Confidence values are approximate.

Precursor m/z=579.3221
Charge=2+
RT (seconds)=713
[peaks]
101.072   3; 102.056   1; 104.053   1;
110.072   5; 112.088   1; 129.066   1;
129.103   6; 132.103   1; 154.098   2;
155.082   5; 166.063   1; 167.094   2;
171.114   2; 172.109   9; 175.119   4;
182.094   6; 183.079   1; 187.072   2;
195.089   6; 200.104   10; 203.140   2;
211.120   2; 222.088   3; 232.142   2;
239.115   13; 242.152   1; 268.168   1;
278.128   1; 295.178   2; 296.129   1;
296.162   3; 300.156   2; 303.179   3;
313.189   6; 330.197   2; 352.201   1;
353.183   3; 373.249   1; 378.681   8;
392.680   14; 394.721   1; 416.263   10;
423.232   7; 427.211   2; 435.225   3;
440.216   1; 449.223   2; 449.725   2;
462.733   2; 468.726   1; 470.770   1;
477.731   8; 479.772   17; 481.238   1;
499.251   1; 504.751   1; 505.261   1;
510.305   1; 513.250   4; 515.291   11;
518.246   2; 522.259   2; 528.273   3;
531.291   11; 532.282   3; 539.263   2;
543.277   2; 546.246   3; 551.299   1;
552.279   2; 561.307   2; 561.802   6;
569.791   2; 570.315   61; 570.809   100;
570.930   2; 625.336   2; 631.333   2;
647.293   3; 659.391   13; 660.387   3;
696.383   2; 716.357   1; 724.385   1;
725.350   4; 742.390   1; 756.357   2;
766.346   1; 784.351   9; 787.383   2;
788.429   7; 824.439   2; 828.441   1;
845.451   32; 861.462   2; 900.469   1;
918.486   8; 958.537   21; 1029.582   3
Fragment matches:
a1	101.07
imm(E)	102.06
imm(R-NH3)	112.09
int. AG	129.07
int. LG	171.11
a2	172.11
y1	175.12
b2-H2O	182.09
b2-NH3	183.08
int. GE	187.07
b2	200.10
y2	232.14
int. ALG	242.15
b3-H2O	295.18
b3-NH3	296.16
int. LGE	300.16
y3	303.18
b3	313.19
y6++	330.20
b4-H2O	352.20
b4-NH3	353.18
y7++	394.72
y4	416.26
y8++	423.23
y9-H2O++	470.77
y9++	479.77
b5-H2O	481.24
b5	499.25
y10++	515.29
y5	531.29
prec-H2O++	570.32
prec-NH3++	570.81
y6	659.39
b7-NH3	725.35
y7	788.43
y8	845.45
y9	958.54
y10	1029.58
Rank 1: QALGEKDLAGR
Est. probability: 99%
PTMs: none
Formula: C48H84N16O17
Calculated monoisotopic mass: 1156.6200 Da
Precursor error: +8.3 ppm
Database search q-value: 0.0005
Source protein: SLH domain-containing protein (GFC01_06525, A0A6N7IPE9)
Location: 120-130
Neutral mass: 1156.630 Da
Peptide ends: one end was not made by the enzyme

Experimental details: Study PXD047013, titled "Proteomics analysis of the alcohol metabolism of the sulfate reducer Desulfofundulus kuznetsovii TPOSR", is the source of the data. The sample analysed here came from Desulfofundulus sp. TPOSR. Experimental condition: strain: TPOSR (DSM 110707); genome: GCF_011393055.1; material: cells; treatment: methanol (20 mM) as electron donor; time: mid-exponential phase. Proteolysis: trypsin. Acquired on Orbitrap Exploris 480 with HCD.